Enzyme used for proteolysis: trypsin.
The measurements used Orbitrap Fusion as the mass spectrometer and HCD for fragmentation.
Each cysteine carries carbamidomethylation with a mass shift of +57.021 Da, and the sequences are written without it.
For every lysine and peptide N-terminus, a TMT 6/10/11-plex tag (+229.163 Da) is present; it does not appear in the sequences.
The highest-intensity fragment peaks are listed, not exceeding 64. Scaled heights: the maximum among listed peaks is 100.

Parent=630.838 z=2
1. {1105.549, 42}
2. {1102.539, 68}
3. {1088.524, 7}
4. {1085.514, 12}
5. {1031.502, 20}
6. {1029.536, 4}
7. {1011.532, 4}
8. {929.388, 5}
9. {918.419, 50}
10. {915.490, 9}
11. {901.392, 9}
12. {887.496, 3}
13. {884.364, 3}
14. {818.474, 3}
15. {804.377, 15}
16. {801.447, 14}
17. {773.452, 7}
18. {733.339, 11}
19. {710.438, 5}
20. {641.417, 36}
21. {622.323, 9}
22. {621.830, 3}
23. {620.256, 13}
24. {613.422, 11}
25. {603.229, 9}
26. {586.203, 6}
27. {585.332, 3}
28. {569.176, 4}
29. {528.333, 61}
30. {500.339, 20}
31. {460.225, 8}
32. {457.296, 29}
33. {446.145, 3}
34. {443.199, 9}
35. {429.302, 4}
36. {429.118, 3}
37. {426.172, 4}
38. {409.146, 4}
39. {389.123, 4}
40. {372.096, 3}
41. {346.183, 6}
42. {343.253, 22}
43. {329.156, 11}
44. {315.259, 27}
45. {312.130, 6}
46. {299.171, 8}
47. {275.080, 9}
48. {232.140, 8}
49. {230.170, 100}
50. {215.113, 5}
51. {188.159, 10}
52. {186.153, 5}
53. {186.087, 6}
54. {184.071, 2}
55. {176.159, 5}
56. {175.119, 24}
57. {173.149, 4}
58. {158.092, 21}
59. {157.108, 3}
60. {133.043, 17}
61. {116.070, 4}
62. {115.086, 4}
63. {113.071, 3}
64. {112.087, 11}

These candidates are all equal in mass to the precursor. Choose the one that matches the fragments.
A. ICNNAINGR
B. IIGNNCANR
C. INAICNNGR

Answer: C, INAICNNGR.

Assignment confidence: confident
Matched peaks: 112.087: Imm-R-NH3 | 133.043: Imm-C(cam) | 157.108: y1-H2O | 158.092: y1-NH3 | 175.119: y1 | 186.087: internal-NA | 215.113: y2-NH3 | 230.170: tag ion | 232.140: y2 | 275.080: internal-CN | 299.171: internal-NAI | 315.259: a1 | 329.156: y3-NH3 | 343.253: b1 | 346.183: y3 | 389.123: internal-CNN | 429.302: a2 | 443.199: y4-NH3 | 446.145: internal-CNNG | 457.296: b2 | 460.225: y4 | 500.339: a3 | 528.333: b3 | 603.229: y5-NH3 | 613.422: a4 | 620.256: y5 | 621.830: p-H2O^2 | 622.323: p-NH3^2 | 641.417: b4 | 733.339: y6 | 773.452: a5 | 801.447: b5 | 804.377: y7 | 887.496: a6 | 901.392: y8-NH3 | 915.490: b6 | 918.419: y8 | 1011.532: b7-H2O | 1029.536: b7